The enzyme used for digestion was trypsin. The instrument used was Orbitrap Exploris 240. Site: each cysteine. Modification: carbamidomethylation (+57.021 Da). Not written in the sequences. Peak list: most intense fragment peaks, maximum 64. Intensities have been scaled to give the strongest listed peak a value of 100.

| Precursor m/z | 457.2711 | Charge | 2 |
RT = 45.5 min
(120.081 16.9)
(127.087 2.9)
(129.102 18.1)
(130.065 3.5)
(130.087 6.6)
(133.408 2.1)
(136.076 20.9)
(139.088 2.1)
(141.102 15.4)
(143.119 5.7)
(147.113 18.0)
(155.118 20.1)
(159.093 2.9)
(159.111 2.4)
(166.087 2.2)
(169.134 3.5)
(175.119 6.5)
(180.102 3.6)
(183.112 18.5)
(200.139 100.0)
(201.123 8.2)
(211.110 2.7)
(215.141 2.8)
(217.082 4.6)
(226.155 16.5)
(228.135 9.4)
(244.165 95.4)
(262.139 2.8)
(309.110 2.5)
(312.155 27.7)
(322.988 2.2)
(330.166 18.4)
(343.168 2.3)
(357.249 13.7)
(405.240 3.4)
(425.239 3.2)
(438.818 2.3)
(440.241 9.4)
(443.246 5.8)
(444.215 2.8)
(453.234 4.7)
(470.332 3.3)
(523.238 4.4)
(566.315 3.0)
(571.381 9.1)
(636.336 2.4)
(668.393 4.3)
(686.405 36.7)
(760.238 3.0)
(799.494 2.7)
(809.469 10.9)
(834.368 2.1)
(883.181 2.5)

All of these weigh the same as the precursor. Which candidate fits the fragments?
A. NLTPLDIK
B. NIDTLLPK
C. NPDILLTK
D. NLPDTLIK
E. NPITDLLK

Selected: B, NIDTLLPK. Number of matched b and y ions: 4 for A, 10 for B, 2 for C, 4 for D and 2 for E.

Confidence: 0.99
Peak assignments: 129.102 y1-H2O, 130.087 y1-NH3, 147.113 y1, 200.139 a2, 211.110 b2-NH3, 217.082 int(DT), 226.155 y2-H2O, 228.135 b2, 244.165 y2, 312.155 int(IDT-H2O), 330.166 int(IDT), 343.168 b3, 357.249 y3, 443.246 int(IDTL), 444.215 b4, 470.332 y4, 571.381 y5, 668.393 y6-H2O, 686.405 y6, 799.494 y7